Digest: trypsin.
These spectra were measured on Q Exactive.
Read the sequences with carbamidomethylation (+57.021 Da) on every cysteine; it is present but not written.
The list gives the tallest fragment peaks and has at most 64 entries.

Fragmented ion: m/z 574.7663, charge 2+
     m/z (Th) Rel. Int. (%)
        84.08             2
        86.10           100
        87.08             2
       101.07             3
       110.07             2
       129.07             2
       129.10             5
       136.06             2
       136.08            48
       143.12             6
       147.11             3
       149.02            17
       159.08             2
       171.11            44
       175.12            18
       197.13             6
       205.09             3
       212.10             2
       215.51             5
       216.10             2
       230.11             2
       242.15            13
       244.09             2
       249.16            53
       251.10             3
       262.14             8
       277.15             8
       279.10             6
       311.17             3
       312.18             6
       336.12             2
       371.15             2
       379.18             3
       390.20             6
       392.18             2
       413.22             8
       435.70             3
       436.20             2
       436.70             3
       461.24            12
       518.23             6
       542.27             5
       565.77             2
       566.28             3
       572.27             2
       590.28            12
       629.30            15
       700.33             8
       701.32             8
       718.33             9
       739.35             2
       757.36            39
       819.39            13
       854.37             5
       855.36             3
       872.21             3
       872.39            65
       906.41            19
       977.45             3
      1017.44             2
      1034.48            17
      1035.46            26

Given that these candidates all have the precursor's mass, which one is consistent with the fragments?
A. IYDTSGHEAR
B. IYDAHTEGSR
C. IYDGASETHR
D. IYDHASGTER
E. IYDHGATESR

Selected: C, IYDGASETHR.

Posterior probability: 90%
Interpreted peaks:
- imm(L/I), 86.10
- y8, 872.39
- a2, 249.16
- imm(Y), 136.08
- y7, 757.36
- y9, 1035.46
- y1, 175.12
- y5, 629.30
- y6, 700.33
- y3, 413.22
- b2, 277.15
- y9++, 518.23
- internal-YD, 279.10
- y2, 312.18
- y4, 542.27
- y8-H2O, 854.37
- internal-YD-CO, 251.10
- internal-GA-CO, 101.07
- y8-NH3, 855.36
- y7++, 379.18
- y8++, 436.70
- prec-H2O++ isotope, 566.28
- internal-DGA, 244.09
- imm(H), 110.07
- internal-GA, 129.07
- internal-YDG, 336.12
- internal-GAS, 216.10
- internal-AS, 159.08
- b3, 392.18
- y9-H2O, 1017.44
- prec-H2O++, 565.77
- y7-H2O, 739.35